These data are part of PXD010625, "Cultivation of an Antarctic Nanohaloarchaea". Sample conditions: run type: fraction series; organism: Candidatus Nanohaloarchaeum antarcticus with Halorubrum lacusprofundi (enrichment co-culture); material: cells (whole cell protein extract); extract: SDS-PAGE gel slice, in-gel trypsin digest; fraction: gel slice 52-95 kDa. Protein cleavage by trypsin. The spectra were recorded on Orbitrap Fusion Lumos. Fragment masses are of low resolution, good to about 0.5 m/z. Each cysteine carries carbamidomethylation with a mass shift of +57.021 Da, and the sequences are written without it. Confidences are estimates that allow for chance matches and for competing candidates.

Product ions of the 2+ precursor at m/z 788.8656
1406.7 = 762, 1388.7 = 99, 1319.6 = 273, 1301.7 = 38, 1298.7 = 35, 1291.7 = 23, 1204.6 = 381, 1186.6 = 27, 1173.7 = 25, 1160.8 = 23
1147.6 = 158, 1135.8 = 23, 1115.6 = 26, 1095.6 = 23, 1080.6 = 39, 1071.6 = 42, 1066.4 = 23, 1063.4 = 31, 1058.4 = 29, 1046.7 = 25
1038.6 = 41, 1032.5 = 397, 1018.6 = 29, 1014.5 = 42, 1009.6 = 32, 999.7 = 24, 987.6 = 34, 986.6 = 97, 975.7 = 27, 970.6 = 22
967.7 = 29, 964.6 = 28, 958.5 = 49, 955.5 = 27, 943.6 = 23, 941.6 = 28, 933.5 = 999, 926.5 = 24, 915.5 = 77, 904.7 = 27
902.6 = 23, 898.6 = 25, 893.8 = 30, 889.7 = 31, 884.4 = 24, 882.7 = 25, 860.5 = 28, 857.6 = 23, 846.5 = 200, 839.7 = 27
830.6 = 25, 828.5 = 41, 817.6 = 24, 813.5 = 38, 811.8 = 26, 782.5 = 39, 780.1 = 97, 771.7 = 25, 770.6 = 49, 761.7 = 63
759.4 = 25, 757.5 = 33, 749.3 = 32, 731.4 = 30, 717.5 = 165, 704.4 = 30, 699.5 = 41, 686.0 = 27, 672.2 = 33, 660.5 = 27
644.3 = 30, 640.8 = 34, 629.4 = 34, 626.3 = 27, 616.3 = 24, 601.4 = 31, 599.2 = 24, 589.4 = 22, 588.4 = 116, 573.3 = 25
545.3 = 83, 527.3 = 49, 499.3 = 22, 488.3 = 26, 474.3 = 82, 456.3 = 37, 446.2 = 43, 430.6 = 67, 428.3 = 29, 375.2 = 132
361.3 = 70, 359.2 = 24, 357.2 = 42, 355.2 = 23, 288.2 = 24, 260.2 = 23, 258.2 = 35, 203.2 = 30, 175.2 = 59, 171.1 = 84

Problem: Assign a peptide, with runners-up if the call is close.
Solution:
1. AVSDGDVSEENLWR (0.99)

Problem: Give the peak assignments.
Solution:
171.1,b2
175.2,y1
258.2,b3
355.2,b4-H2O
361.3,y2
456.3,y3-H2O
474.3,y3
527.3,b6-H2O
545.3,b6
588.4,y4
589.4,y4 13C
626.3,b7-H2O
644.3,b7
699.5,y5-H2O
717.5,y5
731.4,b8
780.1,precursor-H2O++
828.5,y6-H2O
846.5,y6
860.5,b9
915.5,y7-H2O
933.5,y7
1032.5,y8
1147.6,y9
1186.6,y10-H2O
1204.6,y10
1301.7,y11-H2O
1319.6,y11
1388.7,y12-H2O
1406.7,y12

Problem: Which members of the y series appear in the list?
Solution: y1, y2, y3, y4, y5, y6, y7, y8, y9, y10, y11 and y12.

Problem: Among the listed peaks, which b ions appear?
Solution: b2, b3, b6, b7, b8 and b9.

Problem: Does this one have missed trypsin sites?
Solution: No missed sites.

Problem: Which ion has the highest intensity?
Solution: What appears at m/z 933.5 is y7, namely the last 7 residues (SEENLWR), charge 1+.